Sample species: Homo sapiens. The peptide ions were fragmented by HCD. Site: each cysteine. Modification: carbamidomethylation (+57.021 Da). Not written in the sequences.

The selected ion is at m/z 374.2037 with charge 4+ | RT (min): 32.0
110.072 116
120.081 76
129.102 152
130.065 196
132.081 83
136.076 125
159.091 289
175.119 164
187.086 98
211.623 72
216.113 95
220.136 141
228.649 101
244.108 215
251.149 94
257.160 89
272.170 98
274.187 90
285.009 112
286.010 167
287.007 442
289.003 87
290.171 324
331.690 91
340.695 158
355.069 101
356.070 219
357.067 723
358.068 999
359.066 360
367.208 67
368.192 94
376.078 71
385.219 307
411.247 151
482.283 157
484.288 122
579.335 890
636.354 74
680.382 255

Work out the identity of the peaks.
y1 +R 175.119
y2 +V 274.187
y3 +H 411.247
y4 +A 482.283
y5 +P 579.335
y5^2 290.171
y6 +T 680.382
y6^2 340.695
b2 +KQ 257.160
b3 +Q 385.219
b4 +V 484.288
y6-18^2 331.690
b2-18^2 120.081
b3-18 367.208
b3-17 368.192
int. GW-28 216.113
int. GW 244.108
immonium H 110.072
immonium W 159.091

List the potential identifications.
KQQVSGWTPAHVR [very strong]

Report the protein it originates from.
Ribonuclease P protein subunit p38 (RPP38, P78345), residues 98 to 110.

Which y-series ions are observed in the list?
y1, y2, y3, y4, y5 and y6.

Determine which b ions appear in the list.
b2, b3 and b4.